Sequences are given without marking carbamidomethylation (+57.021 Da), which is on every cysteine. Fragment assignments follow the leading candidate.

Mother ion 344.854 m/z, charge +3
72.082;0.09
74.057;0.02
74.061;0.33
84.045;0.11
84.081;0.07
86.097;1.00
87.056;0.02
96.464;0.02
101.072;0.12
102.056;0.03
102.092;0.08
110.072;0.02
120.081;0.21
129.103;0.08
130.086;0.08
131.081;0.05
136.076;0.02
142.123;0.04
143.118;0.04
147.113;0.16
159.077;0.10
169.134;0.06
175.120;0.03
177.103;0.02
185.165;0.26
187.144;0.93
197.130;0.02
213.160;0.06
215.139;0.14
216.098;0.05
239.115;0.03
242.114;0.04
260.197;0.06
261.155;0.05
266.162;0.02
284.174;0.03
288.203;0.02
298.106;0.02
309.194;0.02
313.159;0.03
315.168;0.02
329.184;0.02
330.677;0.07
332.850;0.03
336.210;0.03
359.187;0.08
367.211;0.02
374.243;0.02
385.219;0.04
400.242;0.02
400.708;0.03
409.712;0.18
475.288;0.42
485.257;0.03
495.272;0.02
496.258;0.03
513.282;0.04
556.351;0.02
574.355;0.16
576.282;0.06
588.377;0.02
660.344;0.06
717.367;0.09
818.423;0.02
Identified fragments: y1 +K at 147.113; y1^2+ at 74.061; y2 +H at 284.174; y3 +T at 385.219; y4 +Q at 513.282; y5 +F at 660.344; y5^2+ at 330.677; y6 +G at 717.367; y6^2+ at 359.187; y7 +T at 818.423; y7^2+ at 409.712; b2 +TI at 215.139; y1-H2O at 129.103; y1-NH3 at 130.086; y2-H2O at 266.162; y3-H2O at 367.211; y4-H2O at 495.272; y4-NH3 at 496.258; y7-H2O^2+ at 400.708; b2-H2O at 197.130; a2 at 187.144; internal TG-CO at 131.081; internal TG at 159.077; internal TH at 239.115; immonium Q-NH3 at 84.045; immonium K-NH3 at 84.081; immonium L/I at 86.097; immonium Q at 101.072; immonium H at 110.072; immonium F at 120.081
Proposed sequence: TITGFQTHK (almost certain, 99%)
Modifications: none | Theoretical neutral mass: 1031.5400 Da | Share of listed intensity explained: 69%

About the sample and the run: The study's record names Caenorhabditis briggsae and Pristionchus pacificus. Recorded for this sample: material: whole animals (gravid adults); genotype: wild type; treatment: IgG control (rabbit IgG); time: adult; extract: immunoprecipitation. Proteins were cut into peptides with trypsin. These are HCD spectra acquired on Q Exactive Plus.